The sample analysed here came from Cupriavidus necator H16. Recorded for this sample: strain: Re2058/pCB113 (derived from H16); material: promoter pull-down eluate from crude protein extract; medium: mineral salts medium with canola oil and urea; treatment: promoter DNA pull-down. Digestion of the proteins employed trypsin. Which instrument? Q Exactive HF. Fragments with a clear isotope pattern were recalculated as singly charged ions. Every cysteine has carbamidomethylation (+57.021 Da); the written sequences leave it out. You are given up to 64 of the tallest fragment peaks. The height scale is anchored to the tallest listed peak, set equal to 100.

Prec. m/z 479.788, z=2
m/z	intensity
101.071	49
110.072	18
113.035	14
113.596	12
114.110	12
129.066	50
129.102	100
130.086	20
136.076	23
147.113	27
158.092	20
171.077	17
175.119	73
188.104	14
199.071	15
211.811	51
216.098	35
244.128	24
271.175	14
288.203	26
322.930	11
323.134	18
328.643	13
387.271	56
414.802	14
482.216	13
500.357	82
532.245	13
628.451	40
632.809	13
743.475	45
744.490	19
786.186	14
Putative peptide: TNDKLVLR
Probability: 99%
Modified residues: none; Chemical formula: C41H75N13O13; Calculated monoisotopic mass: 957.5607 Da; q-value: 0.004; Protein: Large ribosomal subunit protein uL10 (rplJ, Q0K604); Protein positions: 101-108; Taxon: Cupriavidus necator; Observed mass: 957.561 Da; Stretches of unproven order: T1-N2
Peak identities: 158.092: y1-NH3; 175.119: y1; 188.104: a2; 199.071: b2-NH3; 216.098: b2; 244.128: int DK; 271.175: y2-NH3; 288.203: y2; 387.271: y3; 500.357: y4; 628.451: y5; 743.475: y6